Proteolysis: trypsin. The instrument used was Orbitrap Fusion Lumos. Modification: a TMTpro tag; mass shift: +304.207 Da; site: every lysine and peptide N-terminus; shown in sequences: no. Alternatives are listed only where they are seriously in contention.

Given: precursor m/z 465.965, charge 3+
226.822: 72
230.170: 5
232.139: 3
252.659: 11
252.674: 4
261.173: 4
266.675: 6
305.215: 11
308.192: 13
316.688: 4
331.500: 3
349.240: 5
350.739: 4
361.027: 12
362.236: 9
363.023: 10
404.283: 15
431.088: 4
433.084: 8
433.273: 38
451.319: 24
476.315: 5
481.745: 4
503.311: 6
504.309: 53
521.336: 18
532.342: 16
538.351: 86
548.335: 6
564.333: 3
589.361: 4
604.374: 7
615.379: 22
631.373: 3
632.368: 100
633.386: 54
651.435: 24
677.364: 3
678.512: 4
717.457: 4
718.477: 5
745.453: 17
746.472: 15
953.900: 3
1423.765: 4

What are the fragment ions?
| m/z | ion |
|---|---|
| 451.319 | y1 |
| 538.351 | y2 |
| 651.435 | y3 |
| 362.236 | b1 |
| 433.273 | b2 |
| 504.309 | b3 |
| 632.368 | b4 |
| 745.453 | b5 |
| 476.315 | a3 |
| 604.374 | a4 |
| 717.457 | a5 |
| 305.215 | tag ion |

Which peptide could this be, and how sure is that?
GAAQLLSK
Chance of being right: 0.99

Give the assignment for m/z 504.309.
The peak at m/z 504.309 is b3: the first 3 residues (GAA), charge 1+.

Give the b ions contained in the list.
b1, b2, b3, b4 and b5.

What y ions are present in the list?
y1, y2 and y3.

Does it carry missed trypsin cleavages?
It has none.